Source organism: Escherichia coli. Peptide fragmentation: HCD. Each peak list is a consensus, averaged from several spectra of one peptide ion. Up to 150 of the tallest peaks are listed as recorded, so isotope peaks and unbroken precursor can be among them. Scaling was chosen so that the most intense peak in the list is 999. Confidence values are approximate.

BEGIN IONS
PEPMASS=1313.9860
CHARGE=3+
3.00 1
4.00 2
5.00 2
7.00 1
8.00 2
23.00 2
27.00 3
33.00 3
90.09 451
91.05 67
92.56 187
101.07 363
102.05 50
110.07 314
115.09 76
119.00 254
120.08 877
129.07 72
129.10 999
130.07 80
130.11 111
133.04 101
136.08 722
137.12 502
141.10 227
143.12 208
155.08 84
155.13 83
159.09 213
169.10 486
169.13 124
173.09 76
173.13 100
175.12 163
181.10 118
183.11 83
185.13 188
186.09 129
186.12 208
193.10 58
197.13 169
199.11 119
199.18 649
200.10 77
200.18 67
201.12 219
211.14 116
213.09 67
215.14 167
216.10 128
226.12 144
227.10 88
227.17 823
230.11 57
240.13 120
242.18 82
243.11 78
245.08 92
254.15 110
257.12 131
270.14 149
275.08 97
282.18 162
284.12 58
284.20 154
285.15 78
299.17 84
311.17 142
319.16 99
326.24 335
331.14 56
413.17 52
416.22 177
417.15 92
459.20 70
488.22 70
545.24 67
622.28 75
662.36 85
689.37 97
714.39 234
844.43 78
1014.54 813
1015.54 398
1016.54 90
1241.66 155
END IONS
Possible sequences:
* IIVAC[+57.0215]GGAVATSTMAAEEIKELCQN[+0.9840]HNIPVELIQC[+57.0215]R (0.60)
Ion assignments: y1+ +R 175.12; y5+ 689.37; y8+ +PVE 1014.54; y10+ +NI 1241.66; b2+ +II 227.17; b3+ +V 326.24; a2+ 199.18; internal-GGA 186.09; internal-C[+57.0215]GG 275.08; internal-IVA 284.20; internal-GGAV 285.15; internal-GAVA 299.17; internal-VAC[+57.0215] 331.14; immonium Q 101.07; immonium E 102.05; immonium H 110.07; immonium C(cam) 133.04; a2+ 13C 200.18; y8+ 13C 1015.54; y8+ 13C2 1016.54